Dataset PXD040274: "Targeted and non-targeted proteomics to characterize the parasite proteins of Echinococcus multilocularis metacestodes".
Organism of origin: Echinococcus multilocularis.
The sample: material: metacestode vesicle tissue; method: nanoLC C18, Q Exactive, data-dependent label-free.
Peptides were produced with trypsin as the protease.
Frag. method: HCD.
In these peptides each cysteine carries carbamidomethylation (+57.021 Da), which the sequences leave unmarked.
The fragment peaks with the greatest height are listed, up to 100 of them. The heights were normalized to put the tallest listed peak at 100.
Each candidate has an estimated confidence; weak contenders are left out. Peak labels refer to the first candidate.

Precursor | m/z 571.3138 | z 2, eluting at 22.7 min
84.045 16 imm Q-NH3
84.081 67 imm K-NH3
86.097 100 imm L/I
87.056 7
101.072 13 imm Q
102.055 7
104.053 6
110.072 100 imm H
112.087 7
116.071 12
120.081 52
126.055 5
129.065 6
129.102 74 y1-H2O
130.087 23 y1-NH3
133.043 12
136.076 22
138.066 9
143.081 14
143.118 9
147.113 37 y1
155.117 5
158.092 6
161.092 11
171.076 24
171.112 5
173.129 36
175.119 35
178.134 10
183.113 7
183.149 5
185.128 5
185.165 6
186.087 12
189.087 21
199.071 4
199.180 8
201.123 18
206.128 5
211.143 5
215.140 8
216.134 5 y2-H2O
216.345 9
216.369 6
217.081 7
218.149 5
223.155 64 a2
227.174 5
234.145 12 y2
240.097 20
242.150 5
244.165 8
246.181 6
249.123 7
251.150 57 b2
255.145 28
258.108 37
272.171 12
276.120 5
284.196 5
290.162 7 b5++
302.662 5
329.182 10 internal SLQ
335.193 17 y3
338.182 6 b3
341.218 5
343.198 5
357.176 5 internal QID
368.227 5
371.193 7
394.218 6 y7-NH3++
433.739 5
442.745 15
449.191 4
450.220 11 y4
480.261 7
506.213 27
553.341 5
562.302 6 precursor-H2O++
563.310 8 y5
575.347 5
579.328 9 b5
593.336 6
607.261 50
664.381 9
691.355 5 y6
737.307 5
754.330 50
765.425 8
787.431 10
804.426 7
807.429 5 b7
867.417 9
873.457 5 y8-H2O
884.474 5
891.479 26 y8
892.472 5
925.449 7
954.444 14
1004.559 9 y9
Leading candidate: HLSLQIDTSK (prob. 0.99)
Modified residues: none; Chemical formula: C49H84N14O17; Calculated monoisotopic mass: 1140.6139 Da; Error: -0.7 ppm; Matched intensity: 45%; Cleavages seen: 9 of 9; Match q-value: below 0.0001; Protein's organism: Echinococcus multilocularis; Measured neutral mass: 1140.613 Da